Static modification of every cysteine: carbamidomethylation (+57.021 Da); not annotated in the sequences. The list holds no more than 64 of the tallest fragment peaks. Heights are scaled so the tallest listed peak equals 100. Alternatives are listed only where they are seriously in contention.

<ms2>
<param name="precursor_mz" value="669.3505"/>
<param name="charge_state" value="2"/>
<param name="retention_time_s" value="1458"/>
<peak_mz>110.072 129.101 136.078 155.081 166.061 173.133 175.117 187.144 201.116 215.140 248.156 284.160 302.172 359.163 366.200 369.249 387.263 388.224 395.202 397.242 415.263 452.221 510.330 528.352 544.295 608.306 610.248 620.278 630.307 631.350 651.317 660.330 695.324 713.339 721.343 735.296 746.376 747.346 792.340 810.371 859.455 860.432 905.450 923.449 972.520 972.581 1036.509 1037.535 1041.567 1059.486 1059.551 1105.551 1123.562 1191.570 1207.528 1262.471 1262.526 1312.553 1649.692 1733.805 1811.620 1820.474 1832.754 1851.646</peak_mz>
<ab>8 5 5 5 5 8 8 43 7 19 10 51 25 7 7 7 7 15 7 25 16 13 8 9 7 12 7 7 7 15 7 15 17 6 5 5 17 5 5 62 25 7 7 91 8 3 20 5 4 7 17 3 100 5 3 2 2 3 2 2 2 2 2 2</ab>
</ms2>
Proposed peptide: TLSIIDSGVGM(+15.99)TK
Match confidence: 99%
Calculated mass: 1336.6908 Da | Mass error: -3.3 ppm | Precursor neutral mass: 1336.686 Da | Order not shown by the fragments: T1-L2, D6-S7, G8-V9
Explained peaks:
  187.144 a2
  215.140 b2
  248.156 y2
  284.160 b3-H2O
  302.172 b3
  387.263 a4
  388.224 y4-CH4SO
  395.202 y3
  397.242 b4-H2O
  415.263 b4
  452.221 y4
  510.330 b5-H2O
  608.306 y6
  746.376 y8-CH4SO
  792.340 y8-H2O
  810.371 y8
  859.455 y9-CH4SO
  905.450 y9-H2O
  923.449 y9
  1105.551 y11-H2O
  1123.562 y11
  1191.570 b12

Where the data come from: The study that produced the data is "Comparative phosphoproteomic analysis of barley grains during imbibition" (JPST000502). Sample details: organism: Hordeum vulgare; strain: Golden Promise; material: embryo; extract: phosphopeptide enrichment (HAMMOC, titania). Peptides were produced with trypsin as the protease. Spectra from TripleTOF 5600.